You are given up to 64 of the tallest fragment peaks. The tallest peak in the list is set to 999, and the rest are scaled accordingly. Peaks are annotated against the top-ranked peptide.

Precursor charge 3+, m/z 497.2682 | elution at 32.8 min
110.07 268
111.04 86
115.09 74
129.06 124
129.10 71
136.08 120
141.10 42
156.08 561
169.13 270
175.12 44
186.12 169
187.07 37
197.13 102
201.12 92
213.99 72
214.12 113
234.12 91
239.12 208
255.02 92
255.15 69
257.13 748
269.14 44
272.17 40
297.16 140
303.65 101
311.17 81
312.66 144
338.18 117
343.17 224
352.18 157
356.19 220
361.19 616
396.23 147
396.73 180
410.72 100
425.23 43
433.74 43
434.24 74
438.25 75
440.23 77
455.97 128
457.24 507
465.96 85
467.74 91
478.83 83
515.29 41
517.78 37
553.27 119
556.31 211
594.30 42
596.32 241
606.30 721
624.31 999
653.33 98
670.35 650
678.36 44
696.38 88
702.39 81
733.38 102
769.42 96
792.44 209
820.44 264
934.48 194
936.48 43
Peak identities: 110.07 -> immonium H, 156.08 -> y(1), 169.13 -> internal PV-CO, 186.12 -> internal VN-CO, 187.07 -> b(2), 197.13 -> internal PV, 201.12 -> internal VT, 214.12 -> internal VN, 239.12 -> y(2)-H2O, 257.13 -> y(2), 269.14 -> b(5)(2+), 303.65 -> b(6)-H2O(2+), 311.17 -> internal PVN, 312.66 -> b(6)(2+), 338.18 -> y(3)-H2O, 343.17 -> b(3), 352.18 -> b(7)-H2O(2+), 356.19 -> y(3), 361.19 -> b(7)(2+), 410.72 -> b(8)(2+), 425.23 -> y(8)-NH3(2+), 433.74 -> y(8)(2+), 438.25 -> internal RPPS, 440.23 -> b(4), 457.24 -> y(4), 467.74 -> b(9)(2+), 556.31 -> y(5), 596.32 -> a(6), 606.30 -> b(6)-H2O, 624.31 -> b(6), 653.33 -> y(6)-NH3, 670.35 -> y(6), 769.42 -> y(7), 792.44 -> a(8), 820.44 -> b(8), 934.48 -> b(9), 936.48 -> y(9)-NH3
Shortlist: {"ADRPPSPVNVTVTH": "99%"}
Modifications: none
Monoisotopic mass: 1488.7685 Da
From protein: Fibronectin type III domain-containing protein 4 (FNDC4, Q9H6D8)
Residues: 44-57
Taxon: Homo sapiens
Neutral mass: 1488.783 Da
Order not shown by the fragments: A1-D2

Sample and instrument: Organism of origin: Homo sapiens. Fragment ions were generated by HCD.